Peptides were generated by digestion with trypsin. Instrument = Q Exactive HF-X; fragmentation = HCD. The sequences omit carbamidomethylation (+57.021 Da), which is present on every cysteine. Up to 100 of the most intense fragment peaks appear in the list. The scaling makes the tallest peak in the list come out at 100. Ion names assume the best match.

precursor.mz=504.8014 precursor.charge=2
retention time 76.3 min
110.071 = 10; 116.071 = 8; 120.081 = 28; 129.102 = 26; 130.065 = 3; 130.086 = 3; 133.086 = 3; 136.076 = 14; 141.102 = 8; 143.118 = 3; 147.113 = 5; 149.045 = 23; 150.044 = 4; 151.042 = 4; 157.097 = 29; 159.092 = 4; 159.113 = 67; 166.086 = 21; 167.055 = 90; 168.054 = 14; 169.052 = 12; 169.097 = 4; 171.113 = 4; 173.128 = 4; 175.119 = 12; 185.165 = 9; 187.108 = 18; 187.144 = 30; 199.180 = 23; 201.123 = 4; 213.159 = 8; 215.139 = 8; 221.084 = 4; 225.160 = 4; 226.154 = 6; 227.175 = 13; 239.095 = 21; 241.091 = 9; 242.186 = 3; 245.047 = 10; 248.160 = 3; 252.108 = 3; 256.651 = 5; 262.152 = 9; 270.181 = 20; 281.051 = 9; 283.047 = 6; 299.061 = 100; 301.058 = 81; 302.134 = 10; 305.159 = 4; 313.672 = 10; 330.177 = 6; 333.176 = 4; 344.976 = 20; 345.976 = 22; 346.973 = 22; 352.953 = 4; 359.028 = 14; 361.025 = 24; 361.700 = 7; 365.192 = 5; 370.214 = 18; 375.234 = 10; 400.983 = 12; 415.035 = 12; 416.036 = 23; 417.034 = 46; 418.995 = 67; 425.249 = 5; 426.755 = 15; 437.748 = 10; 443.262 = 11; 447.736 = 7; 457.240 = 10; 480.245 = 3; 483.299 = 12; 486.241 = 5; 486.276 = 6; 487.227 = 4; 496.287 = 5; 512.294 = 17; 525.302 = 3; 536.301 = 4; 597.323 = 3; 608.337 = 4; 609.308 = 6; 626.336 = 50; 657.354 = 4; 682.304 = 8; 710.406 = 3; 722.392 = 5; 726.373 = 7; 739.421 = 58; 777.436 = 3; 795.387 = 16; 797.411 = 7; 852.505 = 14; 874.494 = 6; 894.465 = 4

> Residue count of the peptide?
8 residues in total.

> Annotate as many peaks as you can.
175.119 (y1+), 262.152 (y2+), 375.234 (y3+), 512.294 (y4+), 256.651 (y4++), 626.336 (y5+), 313.672 (y5++), 739.421 (y6+), 370.214 (y6++), 852.505 (y7+), 426.755 (y7++), 157.097 (b1+), 270.181 (b2+), 609.308 (y5-NH3+), 305.159 (y5-NH3++), 722.392 (y6-NH3+), 361.700 (y6-NH3++), 129.102 (a1+), 242.186 (a2+), 496.287 (precursor-NH3++), 365.192 (INH internal), 110.071 (imm. H)

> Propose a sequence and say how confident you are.
- [Carbamyl]-LIINHLSR [0.85]

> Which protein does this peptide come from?
CCT-theta (A0A0F7SXH2), residues 53 to 60.

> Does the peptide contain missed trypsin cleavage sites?
No missed sites.

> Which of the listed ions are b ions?
b1 and b2.

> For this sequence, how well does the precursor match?
The calculated m/z comes out at 504.8011, for an error of +0.6 ppm.